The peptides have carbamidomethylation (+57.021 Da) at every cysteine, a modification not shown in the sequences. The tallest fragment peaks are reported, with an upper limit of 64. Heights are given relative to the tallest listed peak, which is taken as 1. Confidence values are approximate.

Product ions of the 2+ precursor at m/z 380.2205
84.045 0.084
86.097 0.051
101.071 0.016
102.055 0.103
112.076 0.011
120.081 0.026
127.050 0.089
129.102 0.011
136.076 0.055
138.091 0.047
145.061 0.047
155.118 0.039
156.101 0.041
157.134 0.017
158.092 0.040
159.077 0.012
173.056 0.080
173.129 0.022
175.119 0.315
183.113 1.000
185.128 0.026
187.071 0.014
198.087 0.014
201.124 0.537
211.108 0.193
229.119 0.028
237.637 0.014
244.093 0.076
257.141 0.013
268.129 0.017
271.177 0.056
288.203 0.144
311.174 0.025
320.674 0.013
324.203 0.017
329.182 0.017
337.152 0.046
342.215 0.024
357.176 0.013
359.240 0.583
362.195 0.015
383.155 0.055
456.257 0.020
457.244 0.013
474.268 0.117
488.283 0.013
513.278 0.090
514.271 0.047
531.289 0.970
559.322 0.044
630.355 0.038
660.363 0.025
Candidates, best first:
* VTAEALR | 99%
Modifications: none; Elemental formula: C32H58N10O11; Mass error: -2.9 ppm; Matched intensity: 57%; Bonds covered: 6 of 6; Taxon: Bombyx mori; Measured neutral mass: 758.426 Da
Peak identities:
175.119,y1
288.203,y2
359.240,y3
488.283,y4
559.322,y5
660.363,y6
201.124,b2
158.092,y1-NH3
271.177,y2-NH3
342.215,y3-NH3
183.113,b2-H2O
173.129,a2
157.134,internal AL-CO
185.128,internal AL
84.045,imm. E-H2O
86.097,imm. L/I
102.055,imm. E

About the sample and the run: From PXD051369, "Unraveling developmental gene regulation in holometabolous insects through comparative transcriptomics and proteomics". Source species: Bombyx mori. Sample details: material: whole animal; time: egg, freshly laid (white); stage: egg. Enzyme used for proteolysis: trypsin. Instrument = Orbitrap Exploris 480; fragmentation = HCD.